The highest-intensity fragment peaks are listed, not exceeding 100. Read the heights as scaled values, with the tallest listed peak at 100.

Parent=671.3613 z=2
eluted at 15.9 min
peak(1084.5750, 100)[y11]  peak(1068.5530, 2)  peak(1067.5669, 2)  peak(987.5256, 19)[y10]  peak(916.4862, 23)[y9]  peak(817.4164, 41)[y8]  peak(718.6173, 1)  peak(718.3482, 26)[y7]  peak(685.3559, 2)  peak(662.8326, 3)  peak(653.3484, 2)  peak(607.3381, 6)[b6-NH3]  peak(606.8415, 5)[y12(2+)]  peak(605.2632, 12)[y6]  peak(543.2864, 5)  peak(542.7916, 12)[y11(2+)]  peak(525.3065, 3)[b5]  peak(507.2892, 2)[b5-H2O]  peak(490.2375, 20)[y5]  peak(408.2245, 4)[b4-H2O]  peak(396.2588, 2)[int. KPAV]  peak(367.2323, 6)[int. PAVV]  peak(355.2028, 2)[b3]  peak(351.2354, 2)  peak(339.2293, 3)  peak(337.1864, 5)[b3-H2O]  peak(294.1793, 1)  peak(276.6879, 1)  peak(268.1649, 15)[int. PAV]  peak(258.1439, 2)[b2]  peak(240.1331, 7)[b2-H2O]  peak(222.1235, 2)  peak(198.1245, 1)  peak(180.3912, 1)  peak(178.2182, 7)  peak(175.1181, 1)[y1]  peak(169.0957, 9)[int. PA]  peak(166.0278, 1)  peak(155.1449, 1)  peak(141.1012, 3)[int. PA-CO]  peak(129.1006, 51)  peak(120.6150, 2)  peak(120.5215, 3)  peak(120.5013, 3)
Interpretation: [Acetyl]-SKPAVVIDNGSGR - confident
Molecular formula: C56H96N18O20
Precursor error: +2.4 ppm
Matched intensity: 77%
Backbone bonds with an ion: 9 of 12
Neutral mass: 1340.708 Da

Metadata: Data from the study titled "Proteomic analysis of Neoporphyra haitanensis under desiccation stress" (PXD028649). The sample was prepared from Pyropia haitanensis. The sample: material: thalli; treatment: hydrated (control). Digestion protease: trypsin. The peptide ions were fragmented by HCD; the mass spectrometer was Orbitrap Fusion Lumos.